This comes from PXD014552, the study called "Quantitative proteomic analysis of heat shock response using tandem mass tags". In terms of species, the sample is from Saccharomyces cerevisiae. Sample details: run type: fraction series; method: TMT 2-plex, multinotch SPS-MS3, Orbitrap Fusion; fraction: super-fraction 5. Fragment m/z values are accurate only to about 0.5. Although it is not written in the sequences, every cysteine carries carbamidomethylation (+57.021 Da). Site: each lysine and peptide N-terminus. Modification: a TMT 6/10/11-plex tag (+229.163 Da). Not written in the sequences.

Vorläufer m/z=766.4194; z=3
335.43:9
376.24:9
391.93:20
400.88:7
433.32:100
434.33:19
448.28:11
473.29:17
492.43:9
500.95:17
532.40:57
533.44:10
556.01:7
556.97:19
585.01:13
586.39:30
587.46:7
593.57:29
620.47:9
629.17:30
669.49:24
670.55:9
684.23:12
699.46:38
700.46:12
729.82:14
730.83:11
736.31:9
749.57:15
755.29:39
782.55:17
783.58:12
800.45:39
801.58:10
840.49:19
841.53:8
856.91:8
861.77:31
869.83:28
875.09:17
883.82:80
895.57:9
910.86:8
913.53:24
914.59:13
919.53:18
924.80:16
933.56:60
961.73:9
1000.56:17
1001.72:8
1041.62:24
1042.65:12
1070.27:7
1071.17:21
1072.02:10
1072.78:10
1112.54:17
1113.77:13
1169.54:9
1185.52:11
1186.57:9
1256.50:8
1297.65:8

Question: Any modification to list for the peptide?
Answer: None.

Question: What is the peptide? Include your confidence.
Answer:
  GGEIITLQAGQCGNHVGK: 0.99

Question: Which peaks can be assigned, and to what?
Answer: 376.24 y1 +K, 433.32 y2 +G, 532.40 y3 +V, 669.49 y4 +H, 335.43 y4++, 840.49 y6 +GN, 1000.56 y7 +C, 500.95 y7++, 1185.52 y9 +GQ, 593.57 y9++, 1256.50 y10 +A, 629.17 y10++, 749.57 y12++ +LQ, 473.29 b3 +GGE, 586.39 b4 +I, 699.46 b5 +I, 800.45 b6 +T, 400.88 b6++, 1041.62 b8 +LQ, 556.97 b9++ +A, 883.82 b15++, 961.73 b17++ +VG, 782.55 b6-H2O, 895.57 b7-H2O, 434.33 y2 isotope, 533.44 y3 isotope, 587.46 b4 isotope, 670.55 y4 isotope, 700.46 b5 isotope, 801.58 b6 isotope, 841.53 y6 isotope, 1001.72 y7 isotope, 1042.65 b8 isotope, 1186.57 y9 isotope